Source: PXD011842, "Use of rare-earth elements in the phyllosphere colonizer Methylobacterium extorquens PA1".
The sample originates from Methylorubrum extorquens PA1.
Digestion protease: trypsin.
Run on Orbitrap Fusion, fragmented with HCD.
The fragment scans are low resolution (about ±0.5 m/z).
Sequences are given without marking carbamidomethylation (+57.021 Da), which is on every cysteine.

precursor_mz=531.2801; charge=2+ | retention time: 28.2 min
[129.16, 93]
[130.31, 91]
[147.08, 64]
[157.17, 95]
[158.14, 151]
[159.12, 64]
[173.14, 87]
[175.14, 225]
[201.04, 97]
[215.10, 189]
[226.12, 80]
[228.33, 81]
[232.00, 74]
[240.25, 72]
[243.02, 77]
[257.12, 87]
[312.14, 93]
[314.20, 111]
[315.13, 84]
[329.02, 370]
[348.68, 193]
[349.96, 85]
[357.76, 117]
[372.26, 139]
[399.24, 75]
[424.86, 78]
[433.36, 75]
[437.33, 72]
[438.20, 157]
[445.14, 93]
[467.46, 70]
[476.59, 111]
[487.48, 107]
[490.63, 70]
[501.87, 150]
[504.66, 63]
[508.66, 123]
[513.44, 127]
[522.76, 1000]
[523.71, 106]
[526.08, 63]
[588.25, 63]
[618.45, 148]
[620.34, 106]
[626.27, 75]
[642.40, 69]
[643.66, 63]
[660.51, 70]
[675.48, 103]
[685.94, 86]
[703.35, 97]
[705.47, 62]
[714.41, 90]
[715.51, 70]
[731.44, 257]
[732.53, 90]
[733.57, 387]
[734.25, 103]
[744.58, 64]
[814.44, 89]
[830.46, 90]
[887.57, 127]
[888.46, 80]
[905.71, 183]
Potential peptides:
* RGDIMSAVGR	0.99
Modifications: none; Chemical formula: C42H76N16O14S; Calculated mass: 1060.5448 Da; Error: +0.8 ppm; Cleavages seen: 8 of 9; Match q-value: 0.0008; Species: Methylorubrum extorquens; Order taken from the database: M5-S6
Ion assignments: a1 (129.16); y1-H2O (157.17); y1-NH3 (158.14); y1 (175.14); y2-NH3 (215.10); b3-NH3 (312.14); y3-NH3 (314.20); b3 (329.02); y8^2 (424.86); parent-H2O^2 (522.76); y6 (620.34); b6-H2O (642.40); b6 (660.51); b7-NH3 (714.41); b7 (731.44); b7 M+1 (732.53); y7 (733.57); b8 (830.46); b9 (887.57); y9 (905.71)